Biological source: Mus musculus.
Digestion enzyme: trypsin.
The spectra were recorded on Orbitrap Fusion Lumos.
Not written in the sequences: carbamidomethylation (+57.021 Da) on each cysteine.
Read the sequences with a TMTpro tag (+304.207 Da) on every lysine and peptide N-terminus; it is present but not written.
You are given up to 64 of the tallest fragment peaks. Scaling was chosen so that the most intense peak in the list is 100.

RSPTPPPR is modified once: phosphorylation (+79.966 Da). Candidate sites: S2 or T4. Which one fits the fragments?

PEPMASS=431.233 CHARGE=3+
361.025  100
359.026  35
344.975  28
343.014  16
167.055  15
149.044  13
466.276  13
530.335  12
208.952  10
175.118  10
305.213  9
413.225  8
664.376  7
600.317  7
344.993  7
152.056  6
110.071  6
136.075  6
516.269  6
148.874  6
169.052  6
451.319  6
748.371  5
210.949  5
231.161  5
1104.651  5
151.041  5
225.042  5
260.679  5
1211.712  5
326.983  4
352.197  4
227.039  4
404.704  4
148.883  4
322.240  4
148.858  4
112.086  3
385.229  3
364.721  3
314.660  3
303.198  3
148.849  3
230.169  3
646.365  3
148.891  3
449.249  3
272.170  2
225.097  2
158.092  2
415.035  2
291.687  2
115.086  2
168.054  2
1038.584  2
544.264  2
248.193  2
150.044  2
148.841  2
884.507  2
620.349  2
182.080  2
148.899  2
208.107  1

The fragment evidence, b2^2 at 314.660 and y6 at 664.376, agrees with S2 but not with T4. The site of modification is S2; the peptide is RS(+79.97)PTPPPR.

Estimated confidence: 99%
Peak identities: 175.118 y1 | 272.170 y2 | 466.276 y4 | 664.376 y6 | 231.161 b1^2 | 314.660 b2^2 | 158.092 y1-NH3 | 352.197 y3-NH3 | 449.249 y4-NH3 | 646.365 y6-H2O | 530.335 b2-H3PO4 | 364.721 b4-H3PO4^2 | 404.704 b4-H2O^2 | 600.317 a2 | 112.086 Imm-R-NH3 | 305.213 whole tag